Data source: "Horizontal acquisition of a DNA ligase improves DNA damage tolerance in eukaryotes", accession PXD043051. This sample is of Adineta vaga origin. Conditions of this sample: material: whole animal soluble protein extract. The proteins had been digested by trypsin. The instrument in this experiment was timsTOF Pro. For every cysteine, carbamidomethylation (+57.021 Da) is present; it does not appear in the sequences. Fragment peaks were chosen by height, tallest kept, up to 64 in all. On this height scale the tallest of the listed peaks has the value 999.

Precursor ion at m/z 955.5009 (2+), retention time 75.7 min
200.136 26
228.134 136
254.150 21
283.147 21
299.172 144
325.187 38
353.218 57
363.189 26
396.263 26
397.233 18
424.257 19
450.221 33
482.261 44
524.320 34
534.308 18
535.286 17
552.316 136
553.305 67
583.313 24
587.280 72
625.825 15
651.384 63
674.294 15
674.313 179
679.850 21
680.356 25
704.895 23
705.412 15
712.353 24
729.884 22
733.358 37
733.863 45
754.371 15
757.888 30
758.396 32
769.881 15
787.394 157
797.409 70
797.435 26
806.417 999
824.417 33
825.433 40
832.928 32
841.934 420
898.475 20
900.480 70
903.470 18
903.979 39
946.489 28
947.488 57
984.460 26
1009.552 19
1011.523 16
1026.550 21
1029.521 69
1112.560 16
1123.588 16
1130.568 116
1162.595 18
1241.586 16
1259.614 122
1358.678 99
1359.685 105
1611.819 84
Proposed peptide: NIAPGVVETELLSHSTDK
Estimated probability: 99%
Mods: none
Elemental formula: C82H136N22O30
Precursor error: +4.2 ppm
Explained intensity: 83%
Observed mass: 1908.987 Da
Order not fixed by the main ion series: G5-V6, T16-K18
Explained peaks: {"a2+": 200.136, "b2+": 228.134, "int. PGV": 254.150, "b3+": 299.172, "int. APGV": 325.187, "int. PGVV": 353.218, "y3+": 363.189, "y4+": 450.221, "int. PGVVE": 482.261, "a6+": 524.320, "b6-H2O+": 534.308, "b6-NH3+": 535.286, "b6+": 552.316, "y5+": 587.280, "b7+": 651.384, "y6+": 674.313, "y12++": 679.850, "y12++ 13C": 680.356, "y14++": 757.888, "y14++ 13C": 758.396, "y7+": 787.394, "y15-H2O++": 797.409, "y15++": 806.417, "y16-H2O++": 832.928, "y16++": 841.934, "y17++": 898.475, "y8+": 900.480, "parent-H2O++": 946.489, "y9+": 1029.521, "y10-H2O+": 1112.560, "y10+": 1130.568, "y11+": 1259.614, "y12+": 1358.678, "y12+ 13C": 1359.685, "y15+": 1611.819}